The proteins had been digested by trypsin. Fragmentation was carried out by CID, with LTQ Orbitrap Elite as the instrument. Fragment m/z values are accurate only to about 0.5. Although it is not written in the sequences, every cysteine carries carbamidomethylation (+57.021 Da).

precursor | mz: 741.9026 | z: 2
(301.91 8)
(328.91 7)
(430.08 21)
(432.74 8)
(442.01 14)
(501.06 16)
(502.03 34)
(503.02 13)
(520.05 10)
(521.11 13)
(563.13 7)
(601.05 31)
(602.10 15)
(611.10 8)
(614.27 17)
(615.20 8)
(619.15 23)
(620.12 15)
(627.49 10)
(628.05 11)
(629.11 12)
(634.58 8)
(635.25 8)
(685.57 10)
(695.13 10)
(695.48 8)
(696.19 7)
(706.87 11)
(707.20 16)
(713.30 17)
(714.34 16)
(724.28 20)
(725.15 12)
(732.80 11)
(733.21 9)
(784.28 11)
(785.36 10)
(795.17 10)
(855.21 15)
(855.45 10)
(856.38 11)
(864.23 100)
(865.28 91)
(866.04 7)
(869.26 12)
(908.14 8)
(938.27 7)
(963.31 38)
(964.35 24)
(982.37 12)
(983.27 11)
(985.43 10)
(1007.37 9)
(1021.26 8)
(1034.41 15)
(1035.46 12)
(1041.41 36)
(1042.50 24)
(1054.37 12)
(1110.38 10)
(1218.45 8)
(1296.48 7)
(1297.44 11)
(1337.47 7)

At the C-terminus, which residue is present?
Residue: lysine (K).

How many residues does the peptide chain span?
Length: 14 residues.

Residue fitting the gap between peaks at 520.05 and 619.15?
The interval measures 99.10 and matches valine (V), residue mass 99.07.

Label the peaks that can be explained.
521.11 is y5, 864.23 is y8, 432.74 is y8^2, 963.31 is y9, 1034.41 is y10, 1296.48 is y12, 301.91 is b3, 520.05 is b5, 619.15 is b6, 502.03 is b5-H2O, 601.05 is b6-H2O, 732.80 is precursor-H2O^2, 503.02 is b5-H2O isotope, 602.10 is b6-H2O isotope, 964.35 is y9 isotope, 1035.46 is y10 isotope

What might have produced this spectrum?
SVDFAVPFVGLFGK
Confidence: 99%
Close rivals: none in contention

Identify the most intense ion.
The peak at m/z 864.23 is y8: the last 8 residues (PFVGLFGK), charge 1+.

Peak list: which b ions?
b3, b5 and b6.

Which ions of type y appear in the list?
y5, y8, y9, y10 and y12.

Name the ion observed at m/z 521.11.
The identity of the m/z 521.11 peak is y5: the last 5 residues (GLFGK), charge 1+.